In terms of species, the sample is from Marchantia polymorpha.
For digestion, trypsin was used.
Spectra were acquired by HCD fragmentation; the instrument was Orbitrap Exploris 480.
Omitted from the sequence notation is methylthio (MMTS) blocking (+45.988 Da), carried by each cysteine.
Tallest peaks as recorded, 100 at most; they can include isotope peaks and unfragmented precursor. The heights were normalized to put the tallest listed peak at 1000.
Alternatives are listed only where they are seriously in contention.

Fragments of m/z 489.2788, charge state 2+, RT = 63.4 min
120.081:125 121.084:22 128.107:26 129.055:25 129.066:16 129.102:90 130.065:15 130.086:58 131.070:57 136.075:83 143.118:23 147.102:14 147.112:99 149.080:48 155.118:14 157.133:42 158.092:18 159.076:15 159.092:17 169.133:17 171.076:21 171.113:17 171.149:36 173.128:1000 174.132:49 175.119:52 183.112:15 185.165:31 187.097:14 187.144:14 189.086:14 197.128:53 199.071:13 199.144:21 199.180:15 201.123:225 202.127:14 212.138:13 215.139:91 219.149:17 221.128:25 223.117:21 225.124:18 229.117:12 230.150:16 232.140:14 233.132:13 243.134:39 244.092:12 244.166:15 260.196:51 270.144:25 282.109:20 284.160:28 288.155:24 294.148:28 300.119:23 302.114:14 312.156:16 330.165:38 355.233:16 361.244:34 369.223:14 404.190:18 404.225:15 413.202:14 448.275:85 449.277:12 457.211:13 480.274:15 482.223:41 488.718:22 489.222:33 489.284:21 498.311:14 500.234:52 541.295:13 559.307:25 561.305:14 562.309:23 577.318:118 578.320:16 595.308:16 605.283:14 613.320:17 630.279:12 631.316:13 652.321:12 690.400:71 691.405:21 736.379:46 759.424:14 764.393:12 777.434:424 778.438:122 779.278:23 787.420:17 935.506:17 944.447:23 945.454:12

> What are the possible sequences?
SLSLESTLK
Chance of being right: 99%
Close rivals: none

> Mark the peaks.
y1-H2O+ = 129.102; y1-NH3+ = 130.086; y1+ = 147.112; internal-ST-H2O = 171.076; a2+ = 173.128; a2+ isotope = 174.132; b2-H2O+ = 183.112; internal-TL-CO = 187.144; internal-ST = 189.086; internal-TL-H2O = 197.128; b2+ = 201.123; b2+ isotope = 202.127; internal-TL = 215.139; internal-LE-H2O = 225.124; internal-LE = 243.134; y2+ = 260.196; b3-H2O+ = 270.144; b3+ = 288.155; internal-SLE-H2O = 312.156; internal-SLE = 330.165; y3+ = 361.244; y4+ = 448.275; y4+ isotope = 449.277; prec-H2O++ = 480.274; y5-H2O+ = 559.307; y5+ = 577.318; y5+ isotope = 578.320; y6+ = 690.400; y6+ isotope = 691.405; y7-H2O+ = 759.424; y7+ = 777.434; y7+ isotope = 778.438

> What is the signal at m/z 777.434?
m/z 777.434, ion y7+, the last 7 residues (SLESTLK), charge 1+.

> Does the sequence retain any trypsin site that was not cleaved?
Count: 0.

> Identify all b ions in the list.
b2 and b3.